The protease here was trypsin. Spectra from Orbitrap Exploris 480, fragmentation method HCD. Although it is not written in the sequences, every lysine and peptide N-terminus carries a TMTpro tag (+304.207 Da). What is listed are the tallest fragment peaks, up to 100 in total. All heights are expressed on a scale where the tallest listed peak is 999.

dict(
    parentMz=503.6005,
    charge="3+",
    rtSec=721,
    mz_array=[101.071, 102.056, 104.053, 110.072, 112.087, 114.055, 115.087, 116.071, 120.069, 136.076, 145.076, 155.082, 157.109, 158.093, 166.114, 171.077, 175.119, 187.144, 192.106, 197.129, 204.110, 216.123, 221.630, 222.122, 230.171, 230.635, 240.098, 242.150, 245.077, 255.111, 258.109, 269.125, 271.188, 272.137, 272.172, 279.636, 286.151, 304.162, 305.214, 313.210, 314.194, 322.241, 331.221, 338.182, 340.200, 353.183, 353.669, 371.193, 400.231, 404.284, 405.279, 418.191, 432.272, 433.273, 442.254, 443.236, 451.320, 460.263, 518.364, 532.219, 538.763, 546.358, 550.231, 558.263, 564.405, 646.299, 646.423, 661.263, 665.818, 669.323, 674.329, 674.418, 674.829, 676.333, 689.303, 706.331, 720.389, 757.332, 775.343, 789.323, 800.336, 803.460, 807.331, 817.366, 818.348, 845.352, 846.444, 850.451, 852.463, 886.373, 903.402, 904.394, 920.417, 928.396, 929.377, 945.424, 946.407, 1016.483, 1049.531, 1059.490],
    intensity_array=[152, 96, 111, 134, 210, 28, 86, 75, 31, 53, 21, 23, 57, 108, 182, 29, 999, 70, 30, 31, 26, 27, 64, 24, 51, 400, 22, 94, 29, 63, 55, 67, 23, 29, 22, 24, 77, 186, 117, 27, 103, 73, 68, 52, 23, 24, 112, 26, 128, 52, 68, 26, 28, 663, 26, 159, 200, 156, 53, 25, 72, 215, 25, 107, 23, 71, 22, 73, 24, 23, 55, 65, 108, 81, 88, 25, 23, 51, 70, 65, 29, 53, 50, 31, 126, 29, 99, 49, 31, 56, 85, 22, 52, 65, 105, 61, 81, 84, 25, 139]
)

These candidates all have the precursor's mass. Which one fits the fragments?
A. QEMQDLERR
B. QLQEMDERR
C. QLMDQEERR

B fits best. Matched fragment ions of the b and y series: 8 for A, 14 for B and 9 for C.

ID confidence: confident, 99%
Annotated peaks: 101.071 is imm Q | 102.056 is imm E | 104.053 is imm M | 112.087 is imm R-NH3 | 157.109 is y1-H2O | 158.093 is y1-NH3 | 166.114 is y2 2+ | 175.119 is y1 | 221.630 is y3-H2O 2+ | 222.122 is y3-NH3 2+ | 230.635 is y3 2+ | 240.098 is int. QE-H2O | 242.150 is int. LQ | 245.077 is int. DE | 258.109 is int. QE | 279.636 is y4-NH3 2+ | 286.151 is int. ER | 305.214 is tag ion | 313.210 is y2-H2O | 314.194 is y2-NH3 | 331.221 is y2 | 353.183 is int. LQE-H2O | 353.669 is y5 2+ | 371.193 is int. LQE | 405.279 is a1 | 418.191 is y6 2+ | 433.273 is b1 | 442.254 is y3-H2O | 443.236 is y3-NH3 | 460.263 is y3 | 518.364 is a2 | 532.219 is int. MDER | 538.763 is y8 2+ | 546.358 is b2 | 558.263 is y4-NH3 | 646.423 is a3 | 674.418 is b3 | 689.303 is y5-NH3 | 706.331 is y5 | 803.460 is b4 | 817.366 is y6-H2O | 818.348 is y6-NH3 | 945.424 is y7-H2O | 946.407 is y7-NH3 | 1049.531 is b6 | 1059.490 is y8-NH3